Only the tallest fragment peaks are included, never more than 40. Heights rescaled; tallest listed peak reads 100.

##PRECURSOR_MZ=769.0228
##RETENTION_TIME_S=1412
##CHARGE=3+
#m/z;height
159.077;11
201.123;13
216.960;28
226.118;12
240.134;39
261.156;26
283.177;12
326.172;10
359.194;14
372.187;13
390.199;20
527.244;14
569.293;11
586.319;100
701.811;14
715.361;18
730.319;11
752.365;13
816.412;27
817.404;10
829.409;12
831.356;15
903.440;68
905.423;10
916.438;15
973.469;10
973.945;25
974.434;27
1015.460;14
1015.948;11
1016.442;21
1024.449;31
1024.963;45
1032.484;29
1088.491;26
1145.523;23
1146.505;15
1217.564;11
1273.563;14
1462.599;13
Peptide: GTVTGERQSGDGQESTEPVENK [0.99]
PTMs: none; Theoretical neutral mass: 2304.0466 Da; Bonds covered: 15 of 21; Taxon: Mus musculus; Residues the ladder does not order: G1-T2, G5-Q8, P18-V19, N21-K22
Assignments:
| m/z | ion |
|---|---|
| 586.32 | y5 |
| 903.44 | y8 |
| 240.13 | b3-18 |
| 1024.45 | y19^2+ |
| 1032.48 | y9 |
| 816.41 | y7 |
| 1088.49 | b11 |
| 261.16 | y2 |
| 973.95 | y18^2+ |
| 1145.52 | b12 |
| 1016.44 | y19-17^2+ iso1 |
| 390.20 | y3 |
| 715.36 | y6 |
| 916.44 | b9 |
| 701.81 | b14^2+ |
| 1015.46 | y9-17 |
| 527.24 | b6-18 |
| 1273.56 | b13 |
| 359.19 | b4 |
| 372.19 | y3-18 |
| 201.12 | internal TV |
| 829.41 | b8 |
| 159.08 | b2 |
| 1015.95 | y19-17^2+ |
| 730.32 | y14-17^2+ |
| 1217.56 | y11 |
| 569.29 | y5-17 |
| 973.47 | b10 |
| 326.17 | internal EPV |

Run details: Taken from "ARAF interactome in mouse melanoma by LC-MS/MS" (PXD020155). Sample origin: Mus musculus. Proteins were digested with trypsin. Mass spectrometer Q Exactive HF-X, fragmentation HCD.